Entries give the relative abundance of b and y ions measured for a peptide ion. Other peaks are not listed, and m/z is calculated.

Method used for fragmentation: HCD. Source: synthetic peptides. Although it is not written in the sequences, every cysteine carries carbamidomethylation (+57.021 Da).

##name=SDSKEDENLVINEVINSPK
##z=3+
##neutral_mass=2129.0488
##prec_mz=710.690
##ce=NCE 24
# ProductMz,int,label
147.113,8,y1
203.066,5,b2
244.166,15,y2
331.198,14,y3
418.193,4,b4
445.241,16,y4
450.743,5,y8++
453.178,17,b8++
507.285,21,y9++
509.720,65,b9++
547.236,3,b5
558.325,39,y5
559.254,49,b10++
615.796,12,b11++
657.393,39,y6
737.339,28,b13++
786.436,32,y7
786.873,5,b14++
791.305,8,b7
900.479,100,y8
905.348,56,b8
943.953,8,b17++
1013.563,100,y9
1018.432,78,b9
1112.631,20,y10
1117.501,55,b10
1230.585,9,b11

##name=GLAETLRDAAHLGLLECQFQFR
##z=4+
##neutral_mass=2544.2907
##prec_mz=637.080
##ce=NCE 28
# ProductMz,int,label
171.113,16,b2
175.119,7,y1
225.627,1,y3++
242.150,5,b3
299.161,7,y4++
322.187,22,y2
363.190,3,y5++
443.205,19,y6++
450.246,45,y3
554.305,7,b16+++
568.296,10,b11++
597.314,87,y4
624.838,17,b12++
653.349,19,b13++
699.358,2,b19+++
709.891,58,b14++
725.373,38,y5
725.709,1,y18+++
766.433,64,b15++
768.723,4,y19+++
792.402,29,y20+++
830.954,100,b16++
856.452,3,b8
885.404,19,y6
910.970,17,b17++
974.999,16,b18++
998.527,2,b10
1014.446,5,y7
1048.533,3,b19++

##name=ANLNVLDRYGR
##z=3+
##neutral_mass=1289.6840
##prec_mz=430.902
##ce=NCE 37
# ProductMz,int,label
175.119,34,y1
186.087,53,b2
232.140,11,y2
276.156,100,y4++
299.171,3,b3
333.670,20,y5++
390.212,47,y6++
395.204,41,y3
413.214,2,b4
439.746,64,y7++
496.767,78,y8++
551.305,7,y4
553.309,68,y9++
558.793,10,b10++
610.331,23,y10++
666.332,4,y5
779.416,5,y6

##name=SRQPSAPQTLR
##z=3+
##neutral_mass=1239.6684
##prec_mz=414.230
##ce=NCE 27
# ProductMz,int,label
175.119,7,y1
244.140,2,b2
278.646,8,b5++
288.203,2,y2
307.685,100,y5++
314.164,7,b6++
343.203,3,y6++
362.690,2,b7++
372.199,12,b3
389.251,18,y3
517.309,16,y4
556.284,27,b5
614.362,65,y5
627.321,51,b6
685.399,8,y6

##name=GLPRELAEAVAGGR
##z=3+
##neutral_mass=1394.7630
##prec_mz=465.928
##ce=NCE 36
# ProductMz,int,label
171.113,11,b2
175.119,14,y1
180.603,1,y4++
230.137,2,y5++
232.140,3,y2
268.166,1,b3
289.162,37,y3
360.199,100,y4
369.219,1,b7++
424.267,2,b4
459.267,35,y5
530.305,29,y6
553.309,7,b5
554.311,2,b11++
564.810,2,y11++
613.336,48,y12++
659.347,10,y7
666.393,7,b6
730.384,5,y8
737.430,16,b7
843.468,2,y9
866.473,39,b8
937.510,24,b9
972.511,3,y10
1036.579,1,b10

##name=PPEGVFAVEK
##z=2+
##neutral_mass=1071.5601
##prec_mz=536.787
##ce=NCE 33
# ProductMz,int,label
147.113,41,y1
195.113,5,b2
276.155,30,y2
324.155,8,b3
375.213,8,y7++
375.224,8,y3
381.177,3,b4
446.261,9,y4
480.245,14,b5
488.261,100,y9++
593.329,10,y5
627.314,10,b6
692.398,2,y6
698.351,38,b7
749.419,26,y7
797.419,26,b8
878.462,21,y8
926.462,13,b9
975.515,47,y9

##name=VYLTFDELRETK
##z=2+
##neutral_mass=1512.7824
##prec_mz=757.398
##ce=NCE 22
# ProductMz,int,label
147.113,13,y1
248.160,45,y2
263.139,74,b2
376.223,27,b3
377.203,4,y3
477.271,19,b4
519.267,4,y8++
533.304,11,y4
569.791,29,y9++
624.339,2,b5
626.333,100,y10++
633.822,2,b10++
646.388,13,y5
684.346,7,b11++
707.864,48,y11++
739.366,25,b6
775.431,35,y6
868.409,4,b7
890.458,30,y7
981.493,1,b8
1037.526,40,y8
1137.594,7,b9
1138.574,56,y9
1251.658,27,y10
1266.636,28,b10
1367.684,11,b11

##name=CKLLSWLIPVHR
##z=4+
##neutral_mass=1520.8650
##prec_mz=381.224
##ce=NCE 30
# ProductMz,int,label
175.119,18,y1
254.653,46,y4++
289.133,9,b2
311.195,2,y5++
312.178,22,y2
402.217,18,b3
411.246,14,y3
508.299,100,y4
515.301,7,b4
602.333,2,b5
621.383,18,y5
734.467,11,y6

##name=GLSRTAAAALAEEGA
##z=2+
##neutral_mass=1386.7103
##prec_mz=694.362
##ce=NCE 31
# ProductMz,int,label
147.076,26,y2
171.113,2,b2
276.119,25,y3
364.706,6,b8++
400.225,47,b9++
405.162,11,y4
414.246,4,b4
456.767,68,b10++
476.199,12,y5
492.285,38,b11++
515.294,3,b5
556.807,10,b12++
586.331,9,b6
589.283,5,y6
621.328,3,b13++
649.839,2,b14++
657.368,17,b7
660.320,3,y7
728.405,32,b8
731.357,1,y8
799.442,100,b9
912.526,94,b10
983.563,69,b11
1112.606,55,b12
1217.612,1,y13
1241.648,6,b13

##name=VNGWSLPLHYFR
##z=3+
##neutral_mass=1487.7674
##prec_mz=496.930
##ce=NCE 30
# ProductMz,int,label
136.074,1,immonium Y
175.119,4,y1
214.119,12,b2
271.140,4,b3
311.658,13,y4++
322.187,5,y2
368.200,3,y5++
416.727,58,y6++
473.269,12,y7++
485.251,15,y3
516.785,18,y8++
609.825,6,y9++
622.310,20,y4
638.335,17,y10++
695.357,8,y11++
735.394,9,y5
832.446,100,y6
945.531,9,y7
1032.562,25,y8
1218.642,1,y9